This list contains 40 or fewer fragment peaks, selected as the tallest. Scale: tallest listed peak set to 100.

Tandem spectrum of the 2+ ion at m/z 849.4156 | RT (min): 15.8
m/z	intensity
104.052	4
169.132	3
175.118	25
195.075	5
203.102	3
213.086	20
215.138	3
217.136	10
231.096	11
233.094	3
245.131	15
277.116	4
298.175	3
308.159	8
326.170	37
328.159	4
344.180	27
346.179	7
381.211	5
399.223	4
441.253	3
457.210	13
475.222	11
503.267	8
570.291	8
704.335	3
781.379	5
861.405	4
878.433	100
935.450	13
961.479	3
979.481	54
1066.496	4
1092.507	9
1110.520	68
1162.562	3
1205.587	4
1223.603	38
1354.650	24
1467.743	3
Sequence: ETIMLMTPGSFLSDR (0.99)
Monoisotopic mass: 1696.8164 Da
Explained intensity: 87%
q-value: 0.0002
Order taken from the database: E1-T2, G9-D14
Peak assignments:
175.118 y(1)
781.379 y(7)
878.433 y(8)
979.481 y(9)
1110.520 y(10)
1223.603 y(11)
1354.650 y(12)
231.096 b(2)
344.180 b(3)
475.222 b(4)
861.405 y(8)-NH3
961.479 y(9)-H2O
1092.507 y(10)-H2O
1205.587 y(11)-H2O
213.086 b(2)-H2O
326.170 b(3)-H2O
457.210 b(4)-H2O
570.291 b(5)-H2O
203.102 a(2)
215.138 TI internal
217.136 IM-CO internal
233.094 MT internal
245.131 IM internal
346.179 TIM internal
104.052 imm M

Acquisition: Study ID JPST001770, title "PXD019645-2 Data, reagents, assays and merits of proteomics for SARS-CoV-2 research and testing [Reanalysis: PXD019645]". Peptides were produced with trypsin as the protease. The instrument was Orbitrap Fusion Lumos.